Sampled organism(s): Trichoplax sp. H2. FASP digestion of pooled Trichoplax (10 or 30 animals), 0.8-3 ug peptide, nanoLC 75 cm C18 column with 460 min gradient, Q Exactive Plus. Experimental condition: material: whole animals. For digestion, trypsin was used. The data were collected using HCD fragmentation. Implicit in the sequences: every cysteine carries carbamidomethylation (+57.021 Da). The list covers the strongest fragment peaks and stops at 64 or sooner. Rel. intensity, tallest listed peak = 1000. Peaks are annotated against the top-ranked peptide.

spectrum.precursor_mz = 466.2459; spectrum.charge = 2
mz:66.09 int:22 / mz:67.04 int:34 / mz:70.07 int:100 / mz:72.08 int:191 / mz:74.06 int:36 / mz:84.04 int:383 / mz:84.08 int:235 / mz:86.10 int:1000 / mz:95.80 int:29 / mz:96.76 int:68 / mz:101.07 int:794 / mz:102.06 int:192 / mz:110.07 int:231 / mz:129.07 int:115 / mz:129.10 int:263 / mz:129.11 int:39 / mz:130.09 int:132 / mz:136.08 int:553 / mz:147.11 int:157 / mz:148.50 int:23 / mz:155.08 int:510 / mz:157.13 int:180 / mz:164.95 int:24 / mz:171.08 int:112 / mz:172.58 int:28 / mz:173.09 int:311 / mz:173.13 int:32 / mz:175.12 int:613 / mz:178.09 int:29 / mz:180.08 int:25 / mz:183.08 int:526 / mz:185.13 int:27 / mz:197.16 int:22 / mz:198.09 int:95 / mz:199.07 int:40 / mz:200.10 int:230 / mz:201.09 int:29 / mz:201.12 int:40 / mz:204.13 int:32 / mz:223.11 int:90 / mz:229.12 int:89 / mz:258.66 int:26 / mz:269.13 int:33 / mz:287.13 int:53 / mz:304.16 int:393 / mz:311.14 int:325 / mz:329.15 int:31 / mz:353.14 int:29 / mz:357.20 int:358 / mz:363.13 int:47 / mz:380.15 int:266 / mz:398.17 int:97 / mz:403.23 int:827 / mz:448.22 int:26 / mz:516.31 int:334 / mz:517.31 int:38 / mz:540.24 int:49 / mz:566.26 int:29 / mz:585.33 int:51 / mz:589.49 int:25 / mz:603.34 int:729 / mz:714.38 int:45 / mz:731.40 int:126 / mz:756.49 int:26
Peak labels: 175.12 y1, 304.16 y2, 403.23 y3, 516.31 y4, 258.66 y4^2, 603.34 y5, 731.40 y6, 201.09 b2, 287.13 y2-NH3, 585.33 y5-H2O, 714.38 y6-NH3, 357.20 y6-H2O^2, 183.08 b2-H2O, 311.14 b3-H2O, 398.17 b4-H2O, 102.06 a1, 173.09 a2, 173.13 int. SI-CO, 200.10 int. AQ, 201.12 int. SI, 229.12 int. VE, 72.08 immonium V, 84.04 immonium E-H2O, 86.10 immonium L/I, 101.07 immonium Q
Call: EAQSIVER
Confidence: secure, 99%
Elemental formula: C38H66N12O15 | Mass error: +0.2 ppm | Share of listed intensity explained: 67% | Cleavages seen: 6 of 7 | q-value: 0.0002 | Precursor neutral mass: 930.477 Da | Order not fixed by the main ion series: E1-A2